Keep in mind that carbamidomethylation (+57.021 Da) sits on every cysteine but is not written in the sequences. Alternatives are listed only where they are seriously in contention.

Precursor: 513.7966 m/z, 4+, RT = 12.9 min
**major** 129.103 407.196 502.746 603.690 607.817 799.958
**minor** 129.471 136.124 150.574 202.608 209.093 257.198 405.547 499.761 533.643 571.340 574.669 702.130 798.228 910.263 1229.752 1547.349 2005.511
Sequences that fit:
1. DKPIKKKPISSSPNRNRS | 0.90
PTMs: none; Chemical formula: C87H154N30O27; Matched intensity: 44%; Bond coverage: 5 of 17; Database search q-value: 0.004; Source protein: Conserved oligomeric Golgi complex subunit 1 (LOC113503349, A0A7E5WK17); Location: 884-901; Species: Trichoplusia ni; Neutral mass: 2051.157 Da; Residues whose order the peaks leave open: D1-K2, P8-I9, S10-S18
Interpreted peaks: 257.198 internal-KK | 405.547 y11(3+) | 502.746 y9(2+) | 533.643 y14(3+) | 571.340 y15(3+) | 603.690 y16(3+) | 607.817 y11(2+) | 799.958 y14(2+)

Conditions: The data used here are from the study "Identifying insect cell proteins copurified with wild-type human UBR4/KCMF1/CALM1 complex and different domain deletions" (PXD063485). The sample derives from Trichoplusia ni. Enzyme: Asp-N. MS instrument: Orbitrap Exploris 480 | fragmentation: HCD.